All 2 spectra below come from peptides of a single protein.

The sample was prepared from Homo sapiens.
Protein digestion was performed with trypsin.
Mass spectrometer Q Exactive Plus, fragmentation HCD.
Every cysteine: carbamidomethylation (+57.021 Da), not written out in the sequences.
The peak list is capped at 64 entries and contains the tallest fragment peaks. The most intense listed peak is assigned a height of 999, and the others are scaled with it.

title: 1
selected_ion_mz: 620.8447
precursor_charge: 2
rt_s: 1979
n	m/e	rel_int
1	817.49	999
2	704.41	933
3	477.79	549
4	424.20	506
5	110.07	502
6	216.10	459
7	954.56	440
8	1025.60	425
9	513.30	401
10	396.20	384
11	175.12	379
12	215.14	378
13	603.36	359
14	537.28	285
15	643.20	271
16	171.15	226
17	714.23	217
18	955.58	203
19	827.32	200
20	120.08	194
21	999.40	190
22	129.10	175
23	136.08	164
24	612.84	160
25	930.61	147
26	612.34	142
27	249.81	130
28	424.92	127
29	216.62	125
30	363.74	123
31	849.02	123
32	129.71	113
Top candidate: SQAHLTLMALR
Certainty: confident, 99%
Assignments: imm H at 110.07, y1 at 175.12, int LT at 215.14, b2 at 216.10, a4 at 396.20, b4 at 424.20, y8++ at 477.79, y9++ at 513.30, b5 at 537.28, y5 at 603.36, precursor-NH3++ at 612.34, precursor-NH3++ isotope at 612.84, y6 at 704.41, y7 at 817.49, y8 at 954.56, y9 at 1025.60

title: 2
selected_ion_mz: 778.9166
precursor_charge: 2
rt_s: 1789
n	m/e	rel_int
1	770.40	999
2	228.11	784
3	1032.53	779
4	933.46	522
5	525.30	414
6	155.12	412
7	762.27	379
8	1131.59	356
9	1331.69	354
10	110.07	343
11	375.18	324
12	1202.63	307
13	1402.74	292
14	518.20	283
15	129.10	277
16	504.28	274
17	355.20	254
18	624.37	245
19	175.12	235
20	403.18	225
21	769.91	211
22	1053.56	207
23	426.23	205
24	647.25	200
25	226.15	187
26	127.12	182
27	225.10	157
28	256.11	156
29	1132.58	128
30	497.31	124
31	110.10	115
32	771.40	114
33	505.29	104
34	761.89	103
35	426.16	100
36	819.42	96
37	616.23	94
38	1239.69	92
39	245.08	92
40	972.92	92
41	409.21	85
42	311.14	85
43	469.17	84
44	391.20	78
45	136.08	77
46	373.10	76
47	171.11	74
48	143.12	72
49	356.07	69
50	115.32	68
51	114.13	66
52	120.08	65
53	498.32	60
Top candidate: (+26.02)-KAEAVVNTVDISER
Certainty: probable, 90%
Assignments: a1 at 127.12, int AV-CO at 143.12, b1 at 155.12, int AV at 171.11, y1 at 175.12, b2 at 226.15, b3 at 355.20, y3 at 391.20, b4-NH3 at 409.21, b4 at 426.23, a5 at 497.31, y4 at 504.28, b5 at 525.30, b6 at 624.37, precursor-H2O++ at 769.91, precursor-NH3++ at 770.40, y7 at 819.42, y8 at 933.46, y9 at 1032.53, b10 at 1053.56, y10 at 1131.59, y11 at 1202.63, y12 at 1331.69

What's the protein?
pre-rRNA 2'-O-ribose RNA methyltransferase FTSJ3 (FTSJ3, Q8IY81).

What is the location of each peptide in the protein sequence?
SQAHLTLMALR (132-142), KAEAVVNTVDISER (763-776).

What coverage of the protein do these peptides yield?
They account for 25 of the protein's 847 residues (3%).